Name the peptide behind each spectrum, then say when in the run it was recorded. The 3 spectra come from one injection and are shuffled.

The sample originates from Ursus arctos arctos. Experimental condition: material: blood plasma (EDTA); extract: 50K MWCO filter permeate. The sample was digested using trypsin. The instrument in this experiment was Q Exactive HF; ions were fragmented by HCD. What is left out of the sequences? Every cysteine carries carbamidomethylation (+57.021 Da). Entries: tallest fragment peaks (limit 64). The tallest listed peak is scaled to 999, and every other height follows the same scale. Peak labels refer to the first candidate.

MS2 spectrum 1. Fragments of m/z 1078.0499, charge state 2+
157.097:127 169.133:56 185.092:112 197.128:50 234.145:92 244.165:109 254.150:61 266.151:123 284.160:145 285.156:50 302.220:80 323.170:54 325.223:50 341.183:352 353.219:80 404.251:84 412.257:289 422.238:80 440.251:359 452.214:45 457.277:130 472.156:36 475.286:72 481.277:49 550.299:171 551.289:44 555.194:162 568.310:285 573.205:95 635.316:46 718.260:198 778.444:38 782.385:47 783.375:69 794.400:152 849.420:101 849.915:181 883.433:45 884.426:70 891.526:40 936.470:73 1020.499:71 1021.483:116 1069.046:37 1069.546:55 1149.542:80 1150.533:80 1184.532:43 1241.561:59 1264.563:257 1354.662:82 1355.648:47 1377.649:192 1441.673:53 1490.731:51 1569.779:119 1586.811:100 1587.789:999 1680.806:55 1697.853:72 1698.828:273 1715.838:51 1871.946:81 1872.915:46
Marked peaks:
234.145 y2
404.251 y4
475.286 y5
635.316 y6
782.385 y7
883.433 y8
1020.499 y9
1149.542 y10
1264.563 y11
1377.649 y12
1490.731 y13
1587.789 y14
794.400 y14^2
1715.838 y15
1871.946 y17
936.470 y17^2
185.092 b2
284.160 b3
341.183 b4
440.251 b5
568.310 b6
778.444 b8
891.526 b9
1680.806 b15
457.277 y5-H2O
1569.779 y14-H2O
1698.828 y15-NH3
849.420 y15-H2O^2
849.915 y15-NH3^2
266.151 b3-H2O
323.170 b4-H2O
422.238 b5-H2O
550.299 b6-H2O
551.289 b6-NH3
157.097 a2
412.257 a5
1069.046 prec-H2O^2
1069.546 prec-NH3^2
169.133 PV-CO internal
197.128 PV internal
254.150 PVG internal
285.156 GVQ internal
353.219 PVGV internal
481.277 PVGVQ internal
Best match: SPVGVQPILN[+0.9840]EHTFCAGLSK
Confidence in the match: 95%
Close rivals: none in contention
RT (min): 31.4

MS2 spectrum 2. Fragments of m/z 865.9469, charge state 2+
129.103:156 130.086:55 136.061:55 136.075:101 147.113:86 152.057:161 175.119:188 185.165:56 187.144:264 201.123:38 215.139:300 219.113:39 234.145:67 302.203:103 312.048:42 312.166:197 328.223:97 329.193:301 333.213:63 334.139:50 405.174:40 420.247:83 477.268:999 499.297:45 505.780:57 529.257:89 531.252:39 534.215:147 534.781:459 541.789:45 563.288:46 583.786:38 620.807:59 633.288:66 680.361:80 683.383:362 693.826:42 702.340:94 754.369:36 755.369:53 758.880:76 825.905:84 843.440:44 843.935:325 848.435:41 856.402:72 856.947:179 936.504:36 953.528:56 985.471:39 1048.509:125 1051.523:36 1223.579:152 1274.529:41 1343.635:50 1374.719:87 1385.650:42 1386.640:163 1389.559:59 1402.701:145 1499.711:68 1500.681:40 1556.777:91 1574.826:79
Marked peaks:
175.119 y1
329.193 y3
499.297 y5
683.383 y7
420.247 y8^2
953.528 y9
477.268 y9^2
534.781 y10^2
620.807 y12^2
702.340 y13^2
758.880 y14^2
215.139 b2
328.223 b3
1048.509 b9
1402.701 b13
1556.777 b15
312.166 y3-NH3
936.504 y9-NH3
1051.523 y10-NH3
583.786 y11-NH3^2
1223.579 y12-NH3
1386.640 y13-NH3
693.826 y13-NH3^2
1499.711 y14-NH3
187.144 a2
856.947 prec-H2O^2
136.075 immonium Y
Best match: TIIYGDN[+0.9840]NRPSGIPGR
Confidence in the match: 99%
Close rivals: none in contention
RT (min): 23.3

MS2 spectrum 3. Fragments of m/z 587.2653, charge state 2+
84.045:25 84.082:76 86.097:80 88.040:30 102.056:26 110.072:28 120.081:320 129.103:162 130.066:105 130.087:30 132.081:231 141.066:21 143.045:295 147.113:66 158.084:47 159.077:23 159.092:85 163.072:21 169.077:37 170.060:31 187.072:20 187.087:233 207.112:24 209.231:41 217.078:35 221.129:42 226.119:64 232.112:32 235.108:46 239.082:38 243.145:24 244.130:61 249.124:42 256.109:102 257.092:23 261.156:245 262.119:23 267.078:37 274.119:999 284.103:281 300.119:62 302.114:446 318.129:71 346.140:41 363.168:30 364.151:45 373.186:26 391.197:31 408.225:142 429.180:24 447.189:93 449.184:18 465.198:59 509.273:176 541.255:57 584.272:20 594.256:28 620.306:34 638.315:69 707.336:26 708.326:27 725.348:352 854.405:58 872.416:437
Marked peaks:
147.113 y1
261.156 y2
408.225 y3
509.273 y4
638.315 y5
725.348 y6
872.416 y7
302.114 b2
449.184 b3
129.103 y1-H2O
130.087 y1-NH3
243.145 y2-H2O
244.130 y2-NH3
391.197 y3-NH3
620.306 y5-H2O
707.336 y6-H2O
708.326 y6-NH3
854.405 y7-H2O
284.103 b2-H2O
88.040 a1
274.119 a2
207.112 FS-CO internal
221.129 TF-CO internal
235.108 FS internal
249.124 TF internal
262.119 FN internal
300.119 SET-H2O internal
318.129 SET internal
346.140 FSE-H2O internal
363.168 TFN internal
364.151 FSE internal
465.198 FSET internal
84.045 immonium E-H2O
84.082 immonium K-NH3
102.056 immonium E
120.081 immonium F
159.092 immonium W
Best match: N[+0.9840]WFSETFNK
Confidence in the match: 99%
Close rivals: none in contention
RT (min): 36.0